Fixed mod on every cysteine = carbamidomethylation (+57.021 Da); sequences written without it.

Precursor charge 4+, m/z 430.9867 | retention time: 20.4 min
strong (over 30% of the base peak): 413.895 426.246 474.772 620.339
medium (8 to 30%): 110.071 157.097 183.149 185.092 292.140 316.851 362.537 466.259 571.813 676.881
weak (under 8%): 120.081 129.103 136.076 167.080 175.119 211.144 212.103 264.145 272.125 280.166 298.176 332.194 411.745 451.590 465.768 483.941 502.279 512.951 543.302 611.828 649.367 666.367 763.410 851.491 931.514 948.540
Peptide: SPSPLPGHPPAPARSPR
Confidence: 99%
PTMs: none; Matched intensity: 94%; Bond coverage: 9 of 16; Measured neutral mass: 1719.918 Da; Order not shown by the fragments: S1-P2, P10-P16
Fragment ions:
immonium H 110.071
a2 157.097
b2-H2O 167.080
y1 175.119
int. PL-CO 183.149
b2 185.092
int. PL 211.144
b3 272.125
int. SPL-H2O 280.166
int. PGH 292.140
int. SPL 298.176
y9+++ 316.851
y10+++ 362.537
y12+++ 413.895
y8++ 426.246
y13+++ 451.590
y9-H2O++ 465.768
y9-NH3++ 466.259
y9++ 474.772
y14+++ 483.941
int. PLPGH 502.279
y15+++ 512.951
y10++ 543.302
y11++ 571.813
y12-NH3++ 611.828
y12++ 620.339
y6-NH3 666.367
y13++ 676.881
y8 851.491
y9-NH3 931.514
y9 948.540

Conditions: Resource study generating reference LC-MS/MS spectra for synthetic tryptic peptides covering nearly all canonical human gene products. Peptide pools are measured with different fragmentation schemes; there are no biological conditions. Sample details: run type: standard. Fragmented by HCD. Material: synthetic peptides.